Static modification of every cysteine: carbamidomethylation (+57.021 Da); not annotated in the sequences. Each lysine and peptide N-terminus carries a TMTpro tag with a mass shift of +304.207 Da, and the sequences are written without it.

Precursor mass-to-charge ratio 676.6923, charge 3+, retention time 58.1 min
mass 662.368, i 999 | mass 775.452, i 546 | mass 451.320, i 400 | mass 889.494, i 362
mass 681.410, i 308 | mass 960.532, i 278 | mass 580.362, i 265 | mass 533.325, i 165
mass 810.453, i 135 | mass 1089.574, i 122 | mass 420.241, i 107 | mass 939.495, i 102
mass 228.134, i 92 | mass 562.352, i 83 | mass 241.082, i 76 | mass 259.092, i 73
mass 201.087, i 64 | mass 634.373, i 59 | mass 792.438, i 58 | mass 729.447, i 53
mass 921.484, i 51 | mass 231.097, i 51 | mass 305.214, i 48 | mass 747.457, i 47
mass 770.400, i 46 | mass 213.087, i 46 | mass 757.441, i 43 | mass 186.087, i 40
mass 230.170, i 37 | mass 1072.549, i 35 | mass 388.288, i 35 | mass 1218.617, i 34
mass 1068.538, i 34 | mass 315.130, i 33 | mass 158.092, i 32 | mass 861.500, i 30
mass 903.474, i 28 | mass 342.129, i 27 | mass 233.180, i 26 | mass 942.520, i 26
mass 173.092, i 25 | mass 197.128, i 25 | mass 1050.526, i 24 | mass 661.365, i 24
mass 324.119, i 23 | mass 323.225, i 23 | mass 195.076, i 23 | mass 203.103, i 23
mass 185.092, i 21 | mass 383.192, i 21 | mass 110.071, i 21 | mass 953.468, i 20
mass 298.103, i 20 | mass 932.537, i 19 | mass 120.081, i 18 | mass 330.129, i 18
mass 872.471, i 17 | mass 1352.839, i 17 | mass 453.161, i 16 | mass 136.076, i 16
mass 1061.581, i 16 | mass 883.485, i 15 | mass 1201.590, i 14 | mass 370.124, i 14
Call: DLEINAEEETEK - 0.99
Modifications: only the fixed ones
Monoisotopic mass: 2027.0556 Da
Matched intensity: 90%
Backbone bonds with an ion: 11 of 11
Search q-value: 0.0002
Source protein: Ankyrin-3 (Ank3, O70511)
Precursor neutral mass: 2027.055 Da
Marked peaks:
y1	451.320
y2	580.362
y3	681.410
y4	810.453
y5	939.495
y6	1068.538
b1	420.241
b2	533.325
b3	662.368
b4	775.452
b5	889.494
b6	960.532
b7	1089.574
b8	1218.617
y2-H2O	562.352
y4-H2O	792.438
y5-H2O	921.484
y6-H2O	1050.526
b4-H2O	757.441
b5-NH3	872.471
b6-H2O	942.520
b7-NH3	1072.549
b8-NH3	1201.590
a3	634.373
a4	747.457
a5	861.500
a6	932.537
a7	1061.581
internal NA-CO	158.092
internal AE-CO	173.092
internal NA	186.087
internal AE	201.087
internal ET-CO	203.103
internal ET-H2O	213.087
internal IN	228.134
internal ET	231.097
internal EE-H2O	241.082
internal EE	259.092
internal NAE	315.130
internal AEE	330.129
cleaved tag	305.214

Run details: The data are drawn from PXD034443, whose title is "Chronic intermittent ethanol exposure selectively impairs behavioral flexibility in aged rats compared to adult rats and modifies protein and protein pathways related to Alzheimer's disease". Sample source (organism): Rattus norvegicus. Digestion of the proteins employed trypsin. These spectra were measured on Q Exactive HF.